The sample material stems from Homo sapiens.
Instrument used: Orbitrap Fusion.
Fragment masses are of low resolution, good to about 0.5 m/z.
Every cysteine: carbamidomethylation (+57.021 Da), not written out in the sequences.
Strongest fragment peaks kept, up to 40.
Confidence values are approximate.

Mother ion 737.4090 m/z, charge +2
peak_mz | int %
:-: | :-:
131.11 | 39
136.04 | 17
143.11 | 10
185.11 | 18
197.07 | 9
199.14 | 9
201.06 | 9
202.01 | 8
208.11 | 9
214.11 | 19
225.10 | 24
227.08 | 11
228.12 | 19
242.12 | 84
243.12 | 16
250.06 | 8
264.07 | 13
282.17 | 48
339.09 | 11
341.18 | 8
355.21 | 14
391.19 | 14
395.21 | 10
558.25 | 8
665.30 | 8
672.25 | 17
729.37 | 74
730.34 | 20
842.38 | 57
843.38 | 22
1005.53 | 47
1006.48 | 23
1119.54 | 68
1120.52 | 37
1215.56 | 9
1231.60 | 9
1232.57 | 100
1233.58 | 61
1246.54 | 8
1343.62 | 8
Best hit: LQLNYLGNYIPR[+10.0083]
Match probability: 0.99
Calculated mass: 1472.8015 Da | Intensity explained: 80% | Cleavages seen: 10 of 11 | From protein: Procollagen-lysine,2-oxoglutarate 5-dioxygenase 1 (PLOD1, Q02809) | Protein positions: 248-259 | Organism: Homo sapiens | Observed mass: 1472.803 Da
Assigned peaks: imm(Y) = 136.04 | y1 = 185.11 | a2 = 214.11 | b2-NH3 = 225.10 | b2 = 242.12 | y2-H2O = 264.07 | y2 = 282.17 | b3 = 355.21 | y3 = 395.21 | y4 = 558.25 | y5 = 672.25 | y6 = 729.37 | y6 iso1 = 730.34 | y7 = 842.38 | y7 iso1 = 843.38 | y8 = 1005.53 | y8 iso1 = 1006.48 | y9 = 1119.54 | y9 iso1 = 1120.52 | y10-NH3 = 1215.56 | y10 = 1232.57 | y10 iso1 = 1233.58 | y11-NH3 = 1343.62